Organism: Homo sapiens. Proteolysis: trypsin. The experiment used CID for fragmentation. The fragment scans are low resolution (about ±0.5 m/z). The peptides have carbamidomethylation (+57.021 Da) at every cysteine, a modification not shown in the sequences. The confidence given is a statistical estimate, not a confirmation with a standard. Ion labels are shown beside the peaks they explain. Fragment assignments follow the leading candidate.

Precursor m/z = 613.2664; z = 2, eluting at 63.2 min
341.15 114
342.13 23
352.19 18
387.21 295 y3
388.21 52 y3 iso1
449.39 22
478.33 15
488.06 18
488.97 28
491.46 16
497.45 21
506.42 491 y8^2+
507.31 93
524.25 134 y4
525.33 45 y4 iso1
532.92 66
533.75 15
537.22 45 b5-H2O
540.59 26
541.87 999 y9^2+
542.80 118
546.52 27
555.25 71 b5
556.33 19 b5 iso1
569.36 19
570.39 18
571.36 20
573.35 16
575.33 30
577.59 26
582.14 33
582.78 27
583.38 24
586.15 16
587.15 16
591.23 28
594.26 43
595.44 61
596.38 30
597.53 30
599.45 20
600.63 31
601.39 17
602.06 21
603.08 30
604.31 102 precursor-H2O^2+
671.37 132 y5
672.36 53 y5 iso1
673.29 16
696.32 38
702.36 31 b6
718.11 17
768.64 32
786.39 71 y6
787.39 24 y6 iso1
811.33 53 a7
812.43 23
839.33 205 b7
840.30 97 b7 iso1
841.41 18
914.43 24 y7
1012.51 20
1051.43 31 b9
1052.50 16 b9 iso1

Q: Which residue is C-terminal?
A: R, arginine.

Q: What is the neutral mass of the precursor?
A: Neutral mass: 1224.518 Da; formula: (m/z − 1.00728) × 2.

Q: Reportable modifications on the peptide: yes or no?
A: Yes - formylation on the N-terminus.

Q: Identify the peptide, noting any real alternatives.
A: [+27.9949]-DAPQDFHPDR (85%)

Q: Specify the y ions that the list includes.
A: y3, y4, y5, y6, y7, y8 and y9.

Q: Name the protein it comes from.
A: Filamin-A (FLNA, P21333), residues 665 to 674.

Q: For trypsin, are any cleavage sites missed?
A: None.